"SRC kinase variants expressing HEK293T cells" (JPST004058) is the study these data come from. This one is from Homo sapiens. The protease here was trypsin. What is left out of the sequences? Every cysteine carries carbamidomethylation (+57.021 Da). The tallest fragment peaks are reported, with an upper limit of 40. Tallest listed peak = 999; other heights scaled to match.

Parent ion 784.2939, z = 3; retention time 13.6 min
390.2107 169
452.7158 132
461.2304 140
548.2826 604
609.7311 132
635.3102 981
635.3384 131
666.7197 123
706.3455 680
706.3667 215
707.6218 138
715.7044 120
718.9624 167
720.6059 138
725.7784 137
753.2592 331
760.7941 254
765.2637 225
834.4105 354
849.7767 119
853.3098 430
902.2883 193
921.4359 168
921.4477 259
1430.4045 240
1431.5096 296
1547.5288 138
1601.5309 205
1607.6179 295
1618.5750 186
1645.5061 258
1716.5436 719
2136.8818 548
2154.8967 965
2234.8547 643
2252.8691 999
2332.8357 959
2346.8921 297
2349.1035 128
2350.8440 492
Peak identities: [(390.2107, "y4"), (548.2826, "y6"), (635.3102, "y7"), (706.3455, "y8"), (834.4105, "y9"), (921.4359, "y10"), (461.2304, "y10^2"), (1430.4045, "b12"), (715.7044, "b12^2"), (1645.5061, "b14"), (1716.5436, "b15"), (902.2883, "b16^2"), (452.7158, "y10-NH3^2"), (666.7197, "b12-H3PO4^2"), (1547.5288, "b14-H3PO4"), (1618.5750, "b15-H3PO4"), (849.7767, "b15-H2O^2"), (853.3098, "b16-H3PO4^2"), (2350.8440, "parent")]
Putative peptide: HLDGEEDGS(+79.97)S(+79.97)DQSQASGTTGGR - 0.90
Modified residues: phosphorylation on S9 and phosphorylation on S10 | Chemical formula: C83H133N29O47P2 | Precursor mass error: +9.1 ppm | Matched intensity: 46%